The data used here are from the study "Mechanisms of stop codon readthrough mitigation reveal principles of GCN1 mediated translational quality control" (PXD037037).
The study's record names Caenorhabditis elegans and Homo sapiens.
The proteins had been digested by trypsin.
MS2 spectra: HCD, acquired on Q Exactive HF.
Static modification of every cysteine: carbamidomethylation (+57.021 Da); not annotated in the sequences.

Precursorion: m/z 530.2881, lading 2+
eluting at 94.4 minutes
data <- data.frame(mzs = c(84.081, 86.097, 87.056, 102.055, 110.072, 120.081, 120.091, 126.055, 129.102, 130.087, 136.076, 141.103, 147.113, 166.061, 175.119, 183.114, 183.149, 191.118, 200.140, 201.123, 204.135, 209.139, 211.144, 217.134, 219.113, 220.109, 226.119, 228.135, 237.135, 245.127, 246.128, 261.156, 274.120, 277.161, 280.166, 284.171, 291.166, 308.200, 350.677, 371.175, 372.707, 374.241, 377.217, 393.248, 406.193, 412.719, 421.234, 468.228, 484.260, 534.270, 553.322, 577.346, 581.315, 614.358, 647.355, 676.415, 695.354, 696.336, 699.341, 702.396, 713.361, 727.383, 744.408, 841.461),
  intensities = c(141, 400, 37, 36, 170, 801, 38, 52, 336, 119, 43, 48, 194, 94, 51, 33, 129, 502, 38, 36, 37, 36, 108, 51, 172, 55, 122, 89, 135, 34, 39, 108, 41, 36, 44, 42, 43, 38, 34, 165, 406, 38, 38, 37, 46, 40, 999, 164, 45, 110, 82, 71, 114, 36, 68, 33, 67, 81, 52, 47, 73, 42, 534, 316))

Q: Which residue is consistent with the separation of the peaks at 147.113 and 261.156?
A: Subtraction gives 114.043, which matches the residue mass of asparagine (N) (114.043).

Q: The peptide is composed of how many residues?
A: The peptide has 9 residues.

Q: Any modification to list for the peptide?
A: No, nothing to report.

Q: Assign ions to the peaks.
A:
84.081,imm(K-NH3)
86.097,imm(L/I)
87.056,imm(N)
120.081,imm(F)
129.102,y1-H2O
130.087,y1-NH3
147.113,y1
183.149,internal PL-CO
191.118,a2
200.140,internal IN-CO
211.144,internal PL
219.113,b2
228.135,internal IN
246.128,internal LC-CO
261.156,y2
274.120,internal LC
308.200,internal PPL
371.175,internal PLC
372.707,y6^2
374.241,y3
412.719,y7-NH3^2
421.234,y7^2
468.228,internal PPLC
484.260,internal PLCI
534.270,y4
581.315,internal PPLCI
647.355,y5
695.354,internal PPLCIN
727.383,y6-NH3
744.408,y6
841.461,y7

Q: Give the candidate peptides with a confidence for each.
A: FAPPLCINK (confident)

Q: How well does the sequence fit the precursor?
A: Computed m/z 530.2864, giving +3.2 ppm error.

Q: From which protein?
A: Probable ornithine aminotransferase, mitochondrial (oatr-1, Q18040, Caenorhabditis elegans), residues 393 to 401.